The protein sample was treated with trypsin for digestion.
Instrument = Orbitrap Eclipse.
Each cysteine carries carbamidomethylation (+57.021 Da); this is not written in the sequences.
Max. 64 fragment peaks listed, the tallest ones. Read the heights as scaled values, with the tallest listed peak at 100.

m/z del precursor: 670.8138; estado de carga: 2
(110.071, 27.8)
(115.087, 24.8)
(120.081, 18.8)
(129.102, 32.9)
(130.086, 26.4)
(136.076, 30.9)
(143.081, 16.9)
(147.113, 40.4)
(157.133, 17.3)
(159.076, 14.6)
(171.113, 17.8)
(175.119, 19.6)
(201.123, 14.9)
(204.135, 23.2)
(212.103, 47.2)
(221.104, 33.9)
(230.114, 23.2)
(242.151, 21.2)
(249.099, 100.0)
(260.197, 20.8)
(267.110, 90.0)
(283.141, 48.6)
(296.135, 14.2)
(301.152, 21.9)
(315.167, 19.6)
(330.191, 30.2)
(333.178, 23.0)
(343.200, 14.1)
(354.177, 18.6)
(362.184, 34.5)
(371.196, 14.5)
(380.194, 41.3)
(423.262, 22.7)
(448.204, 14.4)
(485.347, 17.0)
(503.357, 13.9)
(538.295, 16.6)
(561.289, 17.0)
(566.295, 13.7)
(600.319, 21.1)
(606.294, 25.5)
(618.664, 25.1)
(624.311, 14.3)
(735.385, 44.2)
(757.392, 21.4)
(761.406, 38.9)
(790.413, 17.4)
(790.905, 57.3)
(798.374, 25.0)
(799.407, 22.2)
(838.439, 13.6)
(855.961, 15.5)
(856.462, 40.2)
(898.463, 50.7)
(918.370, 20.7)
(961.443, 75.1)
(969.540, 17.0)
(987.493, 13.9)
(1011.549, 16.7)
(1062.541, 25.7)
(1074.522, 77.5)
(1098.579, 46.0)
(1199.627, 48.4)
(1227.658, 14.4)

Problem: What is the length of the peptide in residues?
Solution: 10 residues in total.

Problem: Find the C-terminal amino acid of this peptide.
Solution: K, lysine.

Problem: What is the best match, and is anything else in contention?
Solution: EHLYEMDYLK
Estimated probability: 0.99

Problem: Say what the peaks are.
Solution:
| m/z | ion |
|---|---|
| 147.113 | y_1 |
| 260.197 | y_2 |
| 423.262 | y_3 |
| 798.374 | y_6 |
| 961.443 | y_7 |
| 1074.522 | y_8 |
| 606.294 | y_9^2 |
| 267.110 | b_2 |
| 380.194 | b_3 |
| 918.370 | b_7 |
| 129.102 | y_1-H2O |
| 130.086 | y_1-NH3 |
| 249.099 | b_2-H2O |
| 362.184 | b_3-H2O |
| 110.071 | H immonium |
| 136.076 | Y immonium |

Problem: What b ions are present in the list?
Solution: b2, b3 and b7.